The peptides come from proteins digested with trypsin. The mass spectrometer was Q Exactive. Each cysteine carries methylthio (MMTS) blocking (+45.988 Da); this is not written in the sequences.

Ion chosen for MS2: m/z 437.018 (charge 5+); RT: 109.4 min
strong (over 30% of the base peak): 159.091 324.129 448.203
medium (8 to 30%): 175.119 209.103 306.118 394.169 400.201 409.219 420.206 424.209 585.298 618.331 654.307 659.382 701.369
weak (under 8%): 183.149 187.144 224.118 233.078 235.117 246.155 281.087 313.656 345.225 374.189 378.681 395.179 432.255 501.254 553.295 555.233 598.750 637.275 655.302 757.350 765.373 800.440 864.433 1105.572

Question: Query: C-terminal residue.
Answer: Arginine, symbol R.

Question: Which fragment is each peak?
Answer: 159.09 [Imm-W] | 448.20 [b4] | 618.33 [y5] | 585.30 [y10²⁺] | 175.12 [y1] | 701.37 [y6-CH4SO] | 420.21 [a4] | 424.21 [y7-NH3²⁺] | 432.26 [y4] | 864.43 [y7] | 765.37 [y6] | 246.16 [y2] | 345.23 [y3] | 800.44 [y7-CH4SO] | 553.30 [y10-CH4SO²⁺] | 374.19 [y6-H2O²⁺] | 395.18 [internal AWH] | 501.25 [y8²⁺]

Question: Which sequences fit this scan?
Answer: KVACIGAWHPAHVM(+15.99)WSVAR
P(correct): 99%
Lower-ranked matches: none

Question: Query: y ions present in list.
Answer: y1, y2, y3, y4, y5, y6, y7, y8 and y10.